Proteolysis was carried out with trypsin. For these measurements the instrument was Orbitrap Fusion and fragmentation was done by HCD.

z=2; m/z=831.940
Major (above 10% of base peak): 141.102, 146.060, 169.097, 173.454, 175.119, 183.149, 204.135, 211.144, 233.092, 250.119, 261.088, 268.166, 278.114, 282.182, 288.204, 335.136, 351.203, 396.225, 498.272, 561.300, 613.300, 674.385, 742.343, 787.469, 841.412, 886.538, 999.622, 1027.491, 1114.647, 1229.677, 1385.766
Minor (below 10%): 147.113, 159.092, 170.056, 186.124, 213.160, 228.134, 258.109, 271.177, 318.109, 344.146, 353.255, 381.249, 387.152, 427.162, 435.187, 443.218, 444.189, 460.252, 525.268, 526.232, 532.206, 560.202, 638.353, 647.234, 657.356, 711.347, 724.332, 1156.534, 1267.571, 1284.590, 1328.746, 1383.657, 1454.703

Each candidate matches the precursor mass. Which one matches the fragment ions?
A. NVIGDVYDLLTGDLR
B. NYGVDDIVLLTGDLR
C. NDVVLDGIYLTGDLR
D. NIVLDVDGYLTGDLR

Select B (NYGVDDIVLLTGDLR). Ion types: b and y; matched: 6 for A, 14 for B, 5 for C and 6 for D.

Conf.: 99%
Peak assignments: 175.119 y1 | 288.204 y2 | 460.252 y4 | 561.300 y5 | 674.385 y6 | 787.469 y7 | 886.538 y8 | 999.622 y9 | 1114.647 y10 | 1229.677 y11 | 1328.746 y12 | 1385.766 y13 | 278.114 b2 | 335.136 b3 | 271.177 y2-17 | 657.356 y6-17 | 261.088 b2-17 | 318.109 b3-17 | 532.206 b5-17 | 647.234 b6-17 | 250.119 a2 | 213.160 int. IV | 344.146 int. DDI | 387.152 int. GVDD | 435.187 int. YGVD